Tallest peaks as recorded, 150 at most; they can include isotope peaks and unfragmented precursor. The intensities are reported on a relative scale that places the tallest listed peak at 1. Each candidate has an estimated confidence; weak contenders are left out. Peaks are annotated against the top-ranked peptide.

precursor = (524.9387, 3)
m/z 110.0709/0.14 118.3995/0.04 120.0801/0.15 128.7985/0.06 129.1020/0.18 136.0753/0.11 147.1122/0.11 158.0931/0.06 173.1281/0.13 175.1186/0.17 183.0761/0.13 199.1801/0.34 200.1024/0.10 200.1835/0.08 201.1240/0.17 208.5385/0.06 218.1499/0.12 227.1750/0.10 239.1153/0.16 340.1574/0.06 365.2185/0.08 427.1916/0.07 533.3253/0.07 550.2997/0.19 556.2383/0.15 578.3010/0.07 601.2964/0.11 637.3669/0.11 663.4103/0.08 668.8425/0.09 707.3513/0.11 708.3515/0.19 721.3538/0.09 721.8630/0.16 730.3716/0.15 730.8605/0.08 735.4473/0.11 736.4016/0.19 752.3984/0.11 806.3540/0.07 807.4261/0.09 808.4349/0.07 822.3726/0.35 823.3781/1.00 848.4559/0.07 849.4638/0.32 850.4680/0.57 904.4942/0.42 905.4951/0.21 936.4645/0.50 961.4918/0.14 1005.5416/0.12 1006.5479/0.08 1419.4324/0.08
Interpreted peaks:
y1+	147.1122
y2+	218.1499
y3+	365.2185
y5+	550.2997
y7+	736.4016
y8+	807.4261
y9+	904.4942
y10+	1005.5416
y14++	730.3716
b2+	201.1240
y1-H2O+	129.1020
y14-H2O++	721.3538
y14-NH3++	721.8630
a2+	173.1281
immonium H	110.0709
immonium F	120.0801
y8+ isotope	808.4349
y9+ isotope	905.4951
y10+ isotope	1006.5479
First choice: LSETHTPASVANFAK
Conf.: 99%
PTMs: none
Chemical formula: C69H109N19O23
Calculated monoisotopic mass: 1571.7944 Da
Matched intensity: 32%
Bond coverage: 10 of 14
Protein: Translocation protein SEC62 (TGME49_293570, S8GVG0)
Position in protein: 254-268
Organism: Toxoplasma gondii
Measured neutral mass: 1571.794 Da
Residues the ladder does not order: E3-H5, S9-V10, A11-N12

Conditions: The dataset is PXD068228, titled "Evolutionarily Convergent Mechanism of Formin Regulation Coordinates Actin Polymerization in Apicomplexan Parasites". Species of origin: Toxoplasma gondii ME49. Conditions of this sample: strain: ME49; extract: in-gel tryptic digest. The sample was digested using trypsin. These spectra were measured on Orbitrap Eclipse.